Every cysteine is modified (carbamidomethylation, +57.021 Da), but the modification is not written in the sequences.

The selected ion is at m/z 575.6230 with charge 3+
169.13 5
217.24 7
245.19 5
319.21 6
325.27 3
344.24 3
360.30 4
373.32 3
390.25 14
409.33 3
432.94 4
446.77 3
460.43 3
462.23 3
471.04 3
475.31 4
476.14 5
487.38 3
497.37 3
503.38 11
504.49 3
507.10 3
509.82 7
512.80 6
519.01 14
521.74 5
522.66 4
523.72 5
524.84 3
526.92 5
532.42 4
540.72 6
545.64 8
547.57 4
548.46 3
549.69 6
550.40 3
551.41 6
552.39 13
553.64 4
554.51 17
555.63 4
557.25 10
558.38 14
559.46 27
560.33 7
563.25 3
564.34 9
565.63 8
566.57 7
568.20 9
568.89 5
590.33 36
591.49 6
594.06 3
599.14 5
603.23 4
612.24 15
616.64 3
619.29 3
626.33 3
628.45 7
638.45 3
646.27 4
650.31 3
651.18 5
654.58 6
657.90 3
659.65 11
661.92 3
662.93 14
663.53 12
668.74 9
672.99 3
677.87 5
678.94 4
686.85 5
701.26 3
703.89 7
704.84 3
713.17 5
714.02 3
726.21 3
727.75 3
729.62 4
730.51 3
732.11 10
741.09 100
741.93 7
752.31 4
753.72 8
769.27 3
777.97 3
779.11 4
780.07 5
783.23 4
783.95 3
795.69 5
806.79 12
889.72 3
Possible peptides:
  IMGVQVPSDSVSLASGR with a sodium ion in place of a proton (+21.982 Da) (unlocalised): high, 90%
Organism: Trypanosoma brucei
Interpreted peaks:
b2	245.19
y3	319.21
y4	390.25
y5	503.38
y5 iso1	504.49
b10^2	519.01
b11-H2O^2	559.46
b11^2	568.20
y6	590.33
y6 iso1	591.49
b12^2	612.24
b6	628.45
b13-H2O^2	659.65
y13^2	662.93
b13^2	668.74
y15-H2O^2	732.11
y15^2	741.09
y16^2	806.79

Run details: The sample was prepared from Trypanosoma brucei brucei TREU927. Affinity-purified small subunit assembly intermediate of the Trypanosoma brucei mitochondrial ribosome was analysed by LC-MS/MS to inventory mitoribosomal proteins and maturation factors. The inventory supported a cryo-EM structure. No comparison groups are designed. Sample conditions: strain: TREU927; material: affinity-purified mitoribosomal small subunit assembly intermediate. Proteolytic enzyme: trypsin. Acquisition instrument: LTQ Orbitrap Elite. The fragment scans are low resolution (about ±0.5 m/z).